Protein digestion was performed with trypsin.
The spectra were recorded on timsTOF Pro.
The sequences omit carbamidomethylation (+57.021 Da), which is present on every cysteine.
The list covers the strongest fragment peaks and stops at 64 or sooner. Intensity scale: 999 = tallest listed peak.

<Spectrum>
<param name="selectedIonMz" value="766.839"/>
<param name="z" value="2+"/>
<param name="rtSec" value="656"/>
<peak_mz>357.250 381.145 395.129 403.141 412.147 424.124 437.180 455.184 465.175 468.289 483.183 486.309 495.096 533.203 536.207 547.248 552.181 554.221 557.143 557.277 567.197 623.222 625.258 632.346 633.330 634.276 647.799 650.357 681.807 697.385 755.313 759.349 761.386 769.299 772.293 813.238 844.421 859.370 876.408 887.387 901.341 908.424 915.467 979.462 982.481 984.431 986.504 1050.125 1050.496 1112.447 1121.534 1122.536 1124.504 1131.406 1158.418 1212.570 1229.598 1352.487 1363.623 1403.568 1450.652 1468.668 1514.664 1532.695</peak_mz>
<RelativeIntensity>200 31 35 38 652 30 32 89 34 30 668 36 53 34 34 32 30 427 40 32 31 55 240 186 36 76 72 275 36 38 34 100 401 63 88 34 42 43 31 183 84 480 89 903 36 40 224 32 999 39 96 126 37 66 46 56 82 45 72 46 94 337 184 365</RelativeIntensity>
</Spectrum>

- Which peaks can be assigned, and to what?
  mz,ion
357.250,y3+
412.147,b4+
424.124,internal M(+15.99)EM(+15.99)
465.175,b5-H2O+
483.183,b5+
536.207,b6-H2O+
552.181,internal M(+15.99)EM(+15.99)Q
554.221,b6+
625.258,b7+
632.346,y5+
697.385,y6-CH4SO+
761.386,y6+
772.293,b8+
844.421,y7-CH4SO+
901.341,b9+
908.424,y7+
915.467,y8-CH4SO+
979.462,y8+
986.504,y9-CH4SO+
1050.496,y9+
1121.534,y10+
1122.536,y10+ iso1
1158.418,b11-H2O+

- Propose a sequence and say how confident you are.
  (-17.03)-QQDGAAAM(+15.99)EM(+15.99)QPLK
Posterior probability: 0.99

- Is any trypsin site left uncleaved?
  No missed cleavages.

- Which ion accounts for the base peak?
  m/z: 1050.496 | Ion: y9+ | Description: the last 9 residues (AAMEMQPLK), charge 1+

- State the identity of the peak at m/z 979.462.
  The peak at m/z 979.462 is y8+: the last 8 residues (AMEMQPLK), charge 1+.